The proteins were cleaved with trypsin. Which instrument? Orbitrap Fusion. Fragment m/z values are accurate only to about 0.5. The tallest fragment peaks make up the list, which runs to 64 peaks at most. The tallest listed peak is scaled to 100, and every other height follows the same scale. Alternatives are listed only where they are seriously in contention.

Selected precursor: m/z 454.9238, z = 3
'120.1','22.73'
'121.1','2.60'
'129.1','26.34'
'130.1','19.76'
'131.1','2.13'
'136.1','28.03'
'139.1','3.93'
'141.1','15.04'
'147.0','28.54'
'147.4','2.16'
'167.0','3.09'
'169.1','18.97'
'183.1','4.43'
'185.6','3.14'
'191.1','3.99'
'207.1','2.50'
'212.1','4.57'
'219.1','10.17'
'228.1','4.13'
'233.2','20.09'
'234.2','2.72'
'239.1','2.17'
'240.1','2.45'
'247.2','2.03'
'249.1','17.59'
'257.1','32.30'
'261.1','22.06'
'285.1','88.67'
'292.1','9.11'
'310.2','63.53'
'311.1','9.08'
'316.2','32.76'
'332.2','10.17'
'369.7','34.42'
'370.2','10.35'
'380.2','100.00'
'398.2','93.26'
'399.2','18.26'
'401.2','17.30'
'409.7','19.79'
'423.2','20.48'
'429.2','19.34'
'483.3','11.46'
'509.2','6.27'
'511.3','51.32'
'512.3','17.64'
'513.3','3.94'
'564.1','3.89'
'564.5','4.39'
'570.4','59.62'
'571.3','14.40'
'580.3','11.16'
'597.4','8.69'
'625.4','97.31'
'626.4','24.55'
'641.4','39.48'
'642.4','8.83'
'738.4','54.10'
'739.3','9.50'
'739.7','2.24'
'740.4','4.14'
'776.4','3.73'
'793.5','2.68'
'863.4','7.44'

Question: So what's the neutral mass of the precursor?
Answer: Neutral mass: 1361.750 Da; formula: (m/z − 1.00728) × 3.

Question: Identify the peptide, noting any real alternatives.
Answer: NRIKEPLMAYK
Confidence in the match: near certain

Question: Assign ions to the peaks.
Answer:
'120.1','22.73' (n/a)
'121.1','2.60' (n/a)
'129.1','26.34' (y1-H2O)
'130.1','19.76' (n/a)
'131.1','2.13' (n/a)
'136.1','28.03' (imm(Y))
'139.1','3.93' (n/a)
'141.1','15.04' (n/a)
'147.0','28.54' (y1)
'147.4','2.16' (n/a)
'167.0','3.09' (n/a)
'169.1','18.97' (n/a)
'183.1','4.43' (n/a)
'185.6','3.14' (n/a)
'191.1','3.99' (y3²⁺)
'207.1','2.50' (n/a)
'212.1','4.57' (n/a)
'219.1','10.17' (n/a)
'228.1','4.13' (n/a)
'233.2','20.09' (n/a)
'234.2','2.72' (n/a)
'239.1','2.17' (n/a)
'240.1','2.45' (n/a)
'247.2','2.03' (n/a)
'249.1','17.59' (n/a)
'257.1','32.30' (b4²⁺ or y4²⁺)
'261.1','22.06' (n/a)
'285.1','88.67' (n/a)
'292.1','9.11' (y2-H2O)
'310.2','63.53' (y2)
'311.1','9.08' (n/a)
'316.2','32.76' (n/a)
'332.2','10.17' (n/a)
'369.7','34.42' (b6²⁺)
'370.2','10.35' (n/a)
'380.2','100.00' (n/a)
'398.2','93.26' (n/a)
'399.2','18.26' (n/a)
'401.2','17.30' (n/a)
'409.7','19.79' (n/a)
'423.2','20.48' (n/a)
'429.2','19.34' (n/a)
'483.3','11.46' (n/a)
'509.2','6.27' (n/a)
'511.3','51.32' (n/a)
'512.3','17.64' (y4 or b4)
'513.3','3.94' (n/a)
'564.1','3.89' (n/a)
'564.5','4.39' (n/a)
'570.4','59.62' (n/a)
'571.3','14.40' (n/a)
'580.3','11.16' (n/a)
'597.4','8.69' (n/a)
'625.4','97.31' (y5)
'626.4','24.55' (y5+i)
'641.4','39.48' (b5)
'642.4','8.83' (b5+i)
'738.4','54.10' (b6)
'739.3','9.50' (b6+i)
'739.7','2.24' (n/a)
'740.4','4.14' (n/a)
'776.4','3.73' (n/a)
'793.5','2.68' (n/a)
'863.4','7.44' (n/a)